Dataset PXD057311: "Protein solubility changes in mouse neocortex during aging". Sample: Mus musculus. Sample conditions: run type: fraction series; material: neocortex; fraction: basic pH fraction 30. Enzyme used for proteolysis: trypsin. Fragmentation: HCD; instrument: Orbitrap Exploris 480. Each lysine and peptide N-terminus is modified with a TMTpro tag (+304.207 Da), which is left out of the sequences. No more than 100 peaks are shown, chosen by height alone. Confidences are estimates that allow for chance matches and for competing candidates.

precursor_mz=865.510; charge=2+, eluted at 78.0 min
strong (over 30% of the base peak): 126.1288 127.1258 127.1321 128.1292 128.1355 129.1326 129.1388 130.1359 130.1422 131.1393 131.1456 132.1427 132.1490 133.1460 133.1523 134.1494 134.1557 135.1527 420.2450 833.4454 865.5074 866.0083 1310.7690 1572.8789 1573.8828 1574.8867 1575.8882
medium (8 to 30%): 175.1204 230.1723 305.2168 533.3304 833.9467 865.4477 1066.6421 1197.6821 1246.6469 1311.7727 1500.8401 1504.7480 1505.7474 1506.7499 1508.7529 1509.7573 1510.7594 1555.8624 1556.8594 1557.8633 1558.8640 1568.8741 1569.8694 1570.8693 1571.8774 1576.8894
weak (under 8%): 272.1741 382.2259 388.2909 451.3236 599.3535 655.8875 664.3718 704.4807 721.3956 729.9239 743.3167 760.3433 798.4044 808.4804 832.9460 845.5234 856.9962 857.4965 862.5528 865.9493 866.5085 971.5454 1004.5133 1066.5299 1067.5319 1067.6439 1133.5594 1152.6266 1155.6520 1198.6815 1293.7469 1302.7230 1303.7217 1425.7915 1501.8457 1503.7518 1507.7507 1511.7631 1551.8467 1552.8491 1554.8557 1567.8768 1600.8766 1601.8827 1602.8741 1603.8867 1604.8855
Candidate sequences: {"DLMGFGTKPR": 0.99}
Formula: C65[13C]14H130N16[15N]4O20S
Bonds covered: 8 of 9
Taxon: Mus musculus
Residues the ladder does not order: G6-T7
Assigned peaks: y1 175.1204; y2 272.1741; y3 704.4807; y5 862.5528; y7 1066.6421; y8 1197.6821; y9 1310.7690; y9²⁺ 655.8875; b1 420.2450; b2 533.3304; b3 664.3718; b4 721.3956; b8²⁺ 729.9239; y5-NH3 845.5234; y9-NH3 1293.7469; precursor-NH3²⁺ 856.9962; precursor²⁺ 865.5074; cleaved tag 305.2168; tag reporter 126.1288; tag reporter 127.1258; tag reporter 127.1321; tag reporter 128.1292; tag reporter 128.1355; tag reporter 129.1326; tag reporter 129.1388; tag reporter 130.1359; tag reporter 130.1422; tag reporter 131.1393; tag reporter 131.1456; tag reporter 132.1427; tag reporter 132.1490; tag reporter 133.1460; tag reporter 133.1523; tag reporter 134.1494; tag reporter 134.1557; tag reporter 135.1527; precursor-NH3²⁺ iso1 857.4965; precursor²⁺ iso1 866.0083; precursor²⁺ iso2 866.5085; y7 iso1 1067.6439; y8 iso1 1198.6815; y9 iso1 1311.7727